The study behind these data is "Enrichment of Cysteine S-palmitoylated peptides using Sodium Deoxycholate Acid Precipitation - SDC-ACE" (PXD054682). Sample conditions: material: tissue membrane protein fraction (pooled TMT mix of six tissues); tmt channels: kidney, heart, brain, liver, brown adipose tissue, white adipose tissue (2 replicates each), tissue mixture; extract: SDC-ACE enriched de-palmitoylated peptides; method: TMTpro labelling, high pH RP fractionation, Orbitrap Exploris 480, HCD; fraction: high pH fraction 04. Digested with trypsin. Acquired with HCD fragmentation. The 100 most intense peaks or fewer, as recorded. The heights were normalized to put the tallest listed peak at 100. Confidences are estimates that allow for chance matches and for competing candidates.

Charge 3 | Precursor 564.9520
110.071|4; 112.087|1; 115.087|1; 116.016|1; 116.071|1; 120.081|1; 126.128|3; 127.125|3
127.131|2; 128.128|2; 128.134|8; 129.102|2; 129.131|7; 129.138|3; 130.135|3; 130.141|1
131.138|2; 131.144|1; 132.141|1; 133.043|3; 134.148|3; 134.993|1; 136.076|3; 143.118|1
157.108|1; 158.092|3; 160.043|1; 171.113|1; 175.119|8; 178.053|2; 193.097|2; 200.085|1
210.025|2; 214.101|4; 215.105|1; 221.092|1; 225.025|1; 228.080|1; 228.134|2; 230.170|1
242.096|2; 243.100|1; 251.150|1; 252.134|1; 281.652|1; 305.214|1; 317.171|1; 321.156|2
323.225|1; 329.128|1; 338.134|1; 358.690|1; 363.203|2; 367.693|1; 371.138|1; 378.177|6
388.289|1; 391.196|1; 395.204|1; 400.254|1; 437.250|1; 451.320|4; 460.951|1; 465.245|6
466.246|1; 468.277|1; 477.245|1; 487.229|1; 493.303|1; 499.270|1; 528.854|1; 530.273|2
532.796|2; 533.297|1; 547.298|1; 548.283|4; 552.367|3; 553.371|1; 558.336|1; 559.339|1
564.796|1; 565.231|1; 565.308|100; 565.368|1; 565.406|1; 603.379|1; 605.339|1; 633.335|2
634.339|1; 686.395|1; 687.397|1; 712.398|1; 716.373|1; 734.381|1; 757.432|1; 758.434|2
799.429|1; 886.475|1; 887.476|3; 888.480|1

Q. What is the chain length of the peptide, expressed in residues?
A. Peptide length = 9 residues.

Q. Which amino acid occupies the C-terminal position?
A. That is lysine (K).

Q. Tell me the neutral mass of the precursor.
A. Mass (neutral) 1691.834 Da, computed as (m/z − 1.00728) × 3.

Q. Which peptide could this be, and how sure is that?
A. (+304.21)-C(+57.02)PATC(+57.02)SC(+57.02)TK(+304.21)
Probability: 99%
Next best: none close

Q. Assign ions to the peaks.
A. reporter ion (128.13), reporter ion (129.13), b1 (465.25), y1 (451.32), reporter ion (134.15), reporter ion (129.14), reporter ion (130.14), reporter ion (127.13), y2 (552.37), imm C(cam) (133.04), reporter ion (126.13), reporter ion (127.13), reporter ion (128.13), reporter ion (131.14), b3 (633.34), whole tag (305.21), b4 (734.38), y4 (799.43), reporter ion (130.14), y3 (712.40), b4-H2O (716.37), reporter ion (131.14), reporter ion (132.14), a3 (605.34), a1 (437.25), b1 13C (466.25), y2 13C (553.37), b3 13C (634.34)